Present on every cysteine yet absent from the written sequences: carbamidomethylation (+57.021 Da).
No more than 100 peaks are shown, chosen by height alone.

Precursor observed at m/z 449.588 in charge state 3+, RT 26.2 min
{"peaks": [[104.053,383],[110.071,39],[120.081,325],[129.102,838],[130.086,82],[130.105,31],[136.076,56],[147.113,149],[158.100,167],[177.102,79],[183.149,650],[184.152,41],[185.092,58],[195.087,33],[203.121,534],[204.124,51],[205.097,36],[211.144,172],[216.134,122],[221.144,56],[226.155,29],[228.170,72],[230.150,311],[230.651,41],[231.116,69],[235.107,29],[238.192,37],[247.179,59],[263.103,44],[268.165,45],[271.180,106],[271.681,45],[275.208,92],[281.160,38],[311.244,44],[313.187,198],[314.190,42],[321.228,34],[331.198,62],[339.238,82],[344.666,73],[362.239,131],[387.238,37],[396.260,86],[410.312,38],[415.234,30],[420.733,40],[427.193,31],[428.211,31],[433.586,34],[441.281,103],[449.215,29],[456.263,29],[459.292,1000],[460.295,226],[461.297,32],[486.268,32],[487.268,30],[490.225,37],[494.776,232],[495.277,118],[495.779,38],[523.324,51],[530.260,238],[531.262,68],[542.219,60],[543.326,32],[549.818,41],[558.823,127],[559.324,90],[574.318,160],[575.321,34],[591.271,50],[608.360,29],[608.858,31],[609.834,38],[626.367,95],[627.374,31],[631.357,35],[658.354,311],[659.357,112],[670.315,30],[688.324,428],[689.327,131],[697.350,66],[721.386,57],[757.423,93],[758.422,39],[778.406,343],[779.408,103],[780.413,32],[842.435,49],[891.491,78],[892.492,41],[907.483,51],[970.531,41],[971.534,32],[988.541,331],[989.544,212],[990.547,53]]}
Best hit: MVKPIGFDPSKK
P(correct): 0.99
Modifications: none
Explained intensity: 77%
Cleavages seen: 11 of 11
Order not shown by the fragments: none
Fragment assignments: 104.05 is imm M; 120.08 is imm F; 129.10 is y1-H2O; 130.09 is y1-NH3; 130.11 is y1-H2O 13C; 147.11 is y1; 177.10 is internal GF-CO; 183.15 is internal PI-CO; 184.15 is internal PI-CO 13C; 185.09 is internal PS; 203.12 is a2; 204.12 is a2 13C; 205.10 is internal GF; 211.14 is internal PI; 216.13 is internal SK; 221.14 is y4-H2O++; 226.16 is internal KP; 228.17 is internal VK; 230.15 is y4++; 230.65 is y4++ 13C; 231.12 is b2; 235.11 is internal FD-CO; 263.10 is internal FD; 268.17 is internal PIG; 275.21 is y2; 313.19 is internal PSK; 314.19 is internal PSK 13C; 339.24 is internal KPI; 362.24 is y3; 396.26 is internal KPIG; 415.23 is internal PIGF; 428.21 is internal DPSK; 441.28 is y4-H2O; 456.26 is b4; 459.29 is y4; 460.30 is y4 13C; 461.30 is y4 13C2; 494.78 is y9++; 495.28 is y9++ 13C; 495.78 is y9++ 13C2; 530.26 is internal PIGFD; 531.26 is internal PIGFD 13C; 549.82 is y10-H2O++; 558.82 is y10++; 559.32 is y10++ 13C; 574.32 is y5; 575.32 is y5 13C; 608.36 is y11++; 608.86 is y11++ 13C; 626.37 is b6; 627.37 is b6 13C; 721.39 is y6; 778.41 is y7; 779.41 is y7 13C; 780.41 is y7 13C2; 891.49 is y8; 892.49 is y8 13C; 970.53 is y9-H2O; 971.53 is y9-H2O 13C; 988.54 is y9; 989.54 is y9 13C; 990.55 is y9 13C2

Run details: Organism of origin: Prevotella intermedia ATCC 25611 = DSM 20706. Enzyme used for proteolysis: trypsin. MS instrument: Orbitrap Fusion Lumos.